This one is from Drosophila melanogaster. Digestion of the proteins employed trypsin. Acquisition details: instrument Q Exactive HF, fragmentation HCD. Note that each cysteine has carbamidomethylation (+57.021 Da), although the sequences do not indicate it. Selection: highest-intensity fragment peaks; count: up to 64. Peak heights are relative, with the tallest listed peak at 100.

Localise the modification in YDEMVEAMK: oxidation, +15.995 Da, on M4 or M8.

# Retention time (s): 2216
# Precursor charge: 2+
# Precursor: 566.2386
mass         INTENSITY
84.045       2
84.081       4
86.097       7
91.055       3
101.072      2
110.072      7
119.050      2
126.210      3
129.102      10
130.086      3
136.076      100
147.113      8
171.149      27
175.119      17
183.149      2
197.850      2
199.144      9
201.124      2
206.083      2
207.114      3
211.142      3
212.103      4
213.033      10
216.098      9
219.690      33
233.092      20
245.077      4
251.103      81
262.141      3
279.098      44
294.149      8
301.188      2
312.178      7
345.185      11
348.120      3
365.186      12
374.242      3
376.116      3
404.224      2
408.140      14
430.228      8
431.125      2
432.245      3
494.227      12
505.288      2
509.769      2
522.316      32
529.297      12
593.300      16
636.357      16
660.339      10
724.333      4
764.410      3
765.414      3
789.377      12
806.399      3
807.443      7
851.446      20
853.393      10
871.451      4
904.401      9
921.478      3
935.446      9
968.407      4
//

It sits on M8: YDEMVEAM(ox)K. For y3 at 365.186, y4 at 494.227 and y5 at 593.300, M8 gives a match and placement on M4 gives none.

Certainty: firm, 99%
Marked peaks: imm Y (136.076), a2 (251.103), b2 (279.098), y5 (593.300), b3 (408.140), y4 (494.227), y3 (365.186), y5-CH4SO (529.297), y7-CH4SO (789.377), y6-CH4SO (660.339), y1-H2O (129.102), y1 (147.113), y2 (294.149), y4-CH4SO (430.228), y6 (724.333), internal DE (245.077), y8 (968.407), imm K-NH3 (84.081), internal DEM (376.116), y1-NH3 (130.086), imm E-H2O (84.045), y3-CH4SO (301.188)